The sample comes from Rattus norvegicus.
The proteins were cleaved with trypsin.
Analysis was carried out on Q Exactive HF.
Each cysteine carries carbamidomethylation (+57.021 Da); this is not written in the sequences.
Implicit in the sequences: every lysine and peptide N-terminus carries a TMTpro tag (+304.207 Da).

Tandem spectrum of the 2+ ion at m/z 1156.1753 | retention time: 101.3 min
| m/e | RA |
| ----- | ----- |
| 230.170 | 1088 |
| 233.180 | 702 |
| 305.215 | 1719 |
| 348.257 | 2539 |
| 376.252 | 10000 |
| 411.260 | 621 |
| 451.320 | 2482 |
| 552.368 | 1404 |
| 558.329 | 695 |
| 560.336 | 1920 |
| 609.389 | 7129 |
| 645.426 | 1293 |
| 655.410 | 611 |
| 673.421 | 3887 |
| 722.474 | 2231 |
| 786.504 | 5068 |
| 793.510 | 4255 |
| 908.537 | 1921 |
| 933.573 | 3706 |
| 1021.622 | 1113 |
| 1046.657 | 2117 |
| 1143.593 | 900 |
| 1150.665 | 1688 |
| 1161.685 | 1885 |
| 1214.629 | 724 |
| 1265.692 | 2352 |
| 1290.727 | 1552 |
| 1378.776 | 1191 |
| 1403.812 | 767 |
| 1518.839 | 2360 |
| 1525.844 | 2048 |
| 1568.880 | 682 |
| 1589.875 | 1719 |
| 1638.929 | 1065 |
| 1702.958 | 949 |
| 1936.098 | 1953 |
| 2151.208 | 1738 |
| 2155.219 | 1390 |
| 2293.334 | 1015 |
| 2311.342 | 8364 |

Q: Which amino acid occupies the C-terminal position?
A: The residue is lysine (K).

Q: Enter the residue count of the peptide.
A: 16 amino acid residues.

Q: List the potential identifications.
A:
#1 APSIIFIDELDAIGTK (prob. 0.99)

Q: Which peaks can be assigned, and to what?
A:
305.22	whole tag
348.26	a1
376.25	b1
411.26	int. PSII
451.32	y1
552.37	y2
558.33	int. PSIIF
560.34	b3
609.39	y3
645.43	a4
655.41	b4-H2O
673.42	b4
722.47	y4
786.50	b5
793.51	y5
908.54	y6
933.57	b6
1021.62	y7
1046.66	b7
1150.67	y8
1161.69	b8
1265.69	y9
1290.73	b9
1378.78	y10
1403.81	b10
1518.84	b11
1525.84	y11
1589.88	b12
1638.93	y12
1702.96	b13
1936.10	y15
2311.34	precursor

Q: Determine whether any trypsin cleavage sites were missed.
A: No site was missed.